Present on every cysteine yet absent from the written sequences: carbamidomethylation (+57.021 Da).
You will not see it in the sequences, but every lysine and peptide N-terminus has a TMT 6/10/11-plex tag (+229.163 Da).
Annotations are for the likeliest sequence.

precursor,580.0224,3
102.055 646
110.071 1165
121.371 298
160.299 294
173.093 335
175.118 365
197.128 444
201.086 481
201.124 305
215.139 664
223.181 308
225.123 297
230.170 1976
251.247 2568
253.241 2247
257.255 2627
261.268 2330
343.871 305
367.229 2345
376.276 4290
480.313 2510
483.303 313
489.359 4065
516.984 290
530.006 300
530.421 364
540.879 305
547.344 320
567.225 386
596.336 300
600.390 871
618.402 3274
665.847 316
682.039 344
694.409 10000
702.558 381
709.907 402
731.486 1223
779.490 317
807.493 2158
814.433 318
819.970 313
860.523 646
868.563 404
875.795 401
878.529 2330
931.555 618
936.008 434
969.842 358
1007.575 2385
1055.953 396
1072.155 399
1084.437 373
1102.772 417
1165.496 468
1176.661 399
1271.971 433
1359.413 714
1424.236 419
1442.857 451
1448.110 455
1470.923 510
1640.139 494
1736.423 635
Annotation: 376.276: y1, 489.359: y2, 618.402: y3, 731.486: y4, 860.523: y5, 367.229: b1, 480.313: b2, 694.409: b4, 807.493: b5, 878.529: b6, 1007.575: b7, 600.390: y3-H2O, 173.093: int AE-CO, 201.086: int AE, 102.055: imm(E), 110.071: imm(H), 230.170: intact tag
ID: HLVDLAELELK - 99%
Mods: only the fixed ones | Elemental formula: C74[13C]8H138N16[15N]2O22 | Theoretical neutral mass: 1737.0442 Da | Intensity explained: 60% | Bonds covered: 9 of 10 | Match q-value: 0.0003 | Residues the ladder does not order: V3-D4

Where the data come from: Sample source (organism): Mytilus galloprovincialis. The digesting enzyme was trypsin. Recorded on LTQ Orbitrap Elite.